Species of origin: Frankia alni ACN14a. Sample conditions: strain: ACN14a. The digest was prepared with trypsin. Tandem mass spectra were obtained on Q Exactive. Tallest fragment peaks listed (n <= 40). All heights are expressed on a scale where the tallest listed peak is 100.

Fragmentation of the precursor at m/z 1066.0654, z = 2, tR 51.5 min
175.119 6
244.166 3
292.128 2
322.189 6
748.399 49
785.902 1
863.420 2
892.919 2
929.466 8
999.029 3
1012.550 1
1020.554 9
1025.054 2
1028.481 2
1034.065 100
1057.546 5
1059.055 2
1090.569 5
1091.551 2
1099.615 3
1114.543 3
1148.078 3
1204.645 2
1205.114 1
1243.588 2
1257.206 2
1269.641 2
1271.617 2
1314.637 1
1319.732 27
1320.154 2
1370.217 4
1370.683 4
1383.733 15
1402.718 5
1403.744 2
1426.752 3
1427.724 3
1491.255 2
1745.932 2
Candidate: M(+15.99)LIAQRPTLVEDPISEFR
Chance of being right: 90%
Molecular formula: C94H155N25O29S; Theoretical neutral mass: 2130.1143 Da; Error: +0.9 ppm; Matched intensity: 72%; Bond coverage: 6 of 17; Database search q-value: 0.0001; Source protein: DNA-directed RNA polymerase subunit alpha (rpoA, Q0RRP3); Location: 1-18; Organism: Frankia alni; Measured neutral mass: 2130.116 Da
Fragment assignments:
mz,ion
175.119,y1
322.189,y2
748.399,y6
863.420,y7
1091.551,y9
1402.718,y12
1383.733,b12
1319.732,b12-CH4SO
1034.065,prec-CH4SO++
1057.546,prec-NH3++